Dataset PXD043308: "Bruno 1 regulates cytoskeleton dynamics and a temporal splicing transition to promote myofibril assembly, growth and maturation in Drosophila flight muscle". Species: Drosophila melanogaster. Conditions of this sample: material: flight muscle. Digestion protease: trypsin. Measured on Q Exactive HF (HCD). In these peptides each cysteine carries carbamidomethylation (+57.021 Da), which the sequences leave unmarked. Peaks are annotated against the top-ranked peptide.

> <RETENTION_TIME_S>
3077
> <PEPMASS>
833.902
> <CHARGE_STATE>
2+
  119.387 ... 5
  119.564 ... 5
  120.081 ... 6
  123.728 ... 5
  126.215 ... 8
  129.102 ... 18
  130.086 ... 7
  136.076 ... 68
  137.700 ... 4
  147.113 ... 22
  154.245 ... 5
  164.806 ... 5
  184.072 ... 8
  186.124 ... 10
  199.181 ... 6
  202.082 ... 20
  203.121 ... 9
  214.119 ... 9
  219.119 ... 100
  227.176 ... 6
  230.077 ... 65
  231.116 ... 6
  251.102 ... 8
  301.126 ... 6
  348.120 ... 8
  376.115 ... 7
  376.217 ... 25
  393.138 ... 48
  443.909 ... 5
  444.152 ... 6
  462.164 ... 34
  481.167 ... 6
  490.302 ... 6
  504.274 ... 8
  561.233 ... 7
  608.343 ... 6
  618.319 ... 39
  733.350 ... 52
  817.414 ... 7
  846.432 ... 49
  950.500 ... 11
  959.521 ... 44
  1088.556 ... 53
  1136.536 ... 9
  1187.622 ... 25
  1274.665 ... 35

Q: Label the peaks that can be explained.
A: 129.10 = y1-H2O | 130.09 = y1-NH3 | 136.08 = imm. Y | 147.11 = y1 | 199.18 = internal LI-CO | 202.08 = a2 | 227.18 = internal LI | 230.08 = b2 | 251.10 = internal YS | 376.12 = b3-NH3 | 376.22 = y4 | 393.14 = b3 | 462.16 = b4-H2O | 504.27 = y5 | 561.23 = b5-H2O | 618.32 = y6 | 733.35 = y7 | 846.43 = y8 | 959.52 = y9 | 1088.56 = y10 | 1187.62 = y11 | 1274.67 = y12

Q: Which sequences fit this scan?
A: NDYSVELIDNQGATK, probability 99%